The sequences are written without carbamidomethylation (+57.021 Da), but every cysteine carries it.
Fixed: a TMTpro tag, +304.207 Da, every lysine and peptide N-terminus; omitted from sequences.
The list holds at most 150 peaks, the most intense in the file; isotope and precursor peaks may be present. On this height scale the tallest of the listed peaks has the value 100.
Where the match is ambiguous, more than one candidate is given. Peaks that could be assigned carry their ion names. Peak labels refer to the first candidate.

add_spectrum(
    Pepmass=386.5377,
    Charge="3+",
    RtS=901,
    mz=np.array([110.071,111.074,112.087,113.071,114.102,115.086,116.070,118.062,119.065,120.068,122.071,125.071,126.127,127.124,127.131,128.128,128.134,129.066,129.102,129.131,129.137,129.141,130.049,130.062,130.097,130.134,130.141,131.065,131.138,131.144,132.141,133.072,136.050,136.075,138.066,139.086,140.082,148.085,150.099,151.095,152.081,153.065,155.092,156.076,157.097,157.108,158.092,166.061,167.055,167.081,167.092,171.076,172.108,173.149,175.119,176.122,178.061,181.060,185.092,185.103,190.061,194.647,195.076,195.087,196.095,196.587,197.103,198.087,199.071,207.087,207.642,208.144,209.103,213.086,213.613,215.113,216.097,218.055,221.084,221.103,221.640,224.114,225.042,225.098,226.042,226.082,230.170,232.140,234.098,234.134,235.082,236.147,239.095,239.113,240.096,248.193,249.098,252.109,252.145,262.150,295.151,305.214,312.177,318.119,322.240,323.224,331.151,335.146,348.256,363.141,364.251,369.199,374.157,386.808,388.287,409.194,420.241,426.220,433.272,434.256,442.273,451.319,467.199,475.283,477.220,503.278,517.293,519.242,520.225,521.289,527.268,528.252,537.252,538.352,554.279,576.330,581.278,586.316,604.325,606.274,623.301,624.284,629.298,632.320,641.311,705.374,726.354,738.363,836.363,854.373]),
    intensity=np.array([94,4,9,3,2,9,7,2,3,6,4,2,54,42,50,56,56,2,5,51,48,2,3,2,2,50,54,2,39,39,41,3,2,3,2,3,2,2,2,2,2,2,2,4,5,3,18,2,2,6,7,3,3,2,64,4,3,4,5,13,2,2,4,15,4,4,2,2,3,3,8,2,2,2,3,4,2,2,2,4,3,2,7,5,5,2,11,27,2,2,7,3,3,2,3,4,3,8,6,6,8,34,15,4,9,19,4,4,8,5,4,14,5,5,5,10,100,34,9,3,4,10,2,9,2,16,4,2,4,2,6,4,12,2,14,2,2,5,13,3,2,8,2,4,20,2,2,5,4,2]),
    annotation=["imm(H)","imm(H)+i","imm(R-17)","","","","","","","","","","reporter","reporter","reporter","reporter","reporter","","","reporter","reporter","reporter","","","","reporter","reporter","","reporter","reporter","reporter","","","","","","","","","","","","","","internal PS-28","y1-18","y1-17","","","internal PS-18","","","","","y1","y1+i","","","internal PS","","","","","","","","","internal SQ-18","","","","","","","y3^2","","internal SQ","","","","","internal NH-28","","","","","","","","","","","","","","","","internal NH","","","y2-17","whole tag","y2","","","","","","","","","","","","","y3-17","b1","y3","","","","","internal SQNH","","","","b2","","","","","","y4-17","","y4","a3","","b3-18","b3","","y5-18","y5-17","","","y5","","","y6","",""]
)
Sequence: DPSQNHR
How sure: confident
Modifications: only the fixed ones
Chemical formula: C41[13C]7H77N15[15N]2O16
Calculated monoisotopic mass: 1156.5910 Da
Intensity explained: 70%
Bonds covered: 6 of 6
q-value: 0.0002
Organism: Mus musculus

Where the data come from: Source species: Mus musculus. Experimental condition: material: chondrocytes; extract: total protein (unenriched); fraction: 02. Peptides were produced with trypsin as the protease. Source instrument: Orbitrap Fusion Lumos.